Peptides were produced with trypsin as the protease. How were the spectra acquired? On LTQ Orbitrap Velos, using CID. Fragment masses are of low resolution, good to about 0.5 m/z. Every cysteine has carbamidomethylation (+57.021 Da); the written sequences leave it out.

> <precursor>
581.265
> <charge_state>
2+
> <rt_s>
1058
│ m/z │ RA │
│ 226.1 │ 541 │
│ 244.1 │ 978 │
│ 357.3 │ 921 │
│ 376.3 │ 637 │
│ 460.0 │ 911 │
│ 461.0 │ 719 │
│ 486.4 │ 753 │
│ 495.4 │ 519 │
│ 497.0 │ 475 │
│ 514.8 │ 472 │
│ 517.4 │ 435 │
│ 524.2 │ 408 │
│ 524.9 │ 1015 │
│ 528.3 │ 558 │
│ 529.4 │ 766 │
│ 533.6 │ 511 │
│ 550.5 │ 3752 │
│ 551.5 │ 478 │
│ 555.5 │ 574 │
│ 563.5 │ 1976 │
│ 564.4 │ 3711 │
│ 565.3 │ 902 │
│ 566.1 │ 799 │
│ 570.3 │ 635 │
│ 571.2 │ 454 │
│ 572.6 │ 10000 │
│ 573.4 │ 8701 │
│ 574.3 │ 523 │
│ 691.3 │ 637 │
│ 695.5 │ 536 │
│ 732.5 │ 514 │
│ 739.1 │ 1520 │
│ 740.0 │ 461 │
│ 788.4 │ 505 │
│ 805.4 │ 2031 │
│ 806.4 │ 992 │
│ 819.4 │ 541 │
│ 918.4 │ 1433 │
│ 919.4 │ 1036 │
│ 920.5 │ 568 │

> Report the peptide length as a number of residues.
A total of 9 residues.

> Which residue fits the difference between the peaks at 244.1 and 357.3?
Delta = 113.2; match: leucine or isoleucine (L/I) (residue mass 113.1).

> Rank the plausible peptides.
* NEINYEDHK, probability 0.99

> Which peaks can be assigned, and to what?
572.6 parent-H2O++
805.4 y6+
918.4 y7+
919.4 y7+ M+1
806.4 y6+ M+1
244.1 b2+
357.3 b3+
460.0 y7++
691.3 y5+
528.3 y4+
226.1 b2-H2O+
788.4 y6-NH3+

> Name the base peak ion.
The ion at m/z 572.6 is parent-H2O++, corresponding to the whole peptide after loss of water.

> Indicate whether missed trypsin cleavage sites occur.
No missed sites.

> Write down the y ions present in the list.
y4, y5, y6 and y7.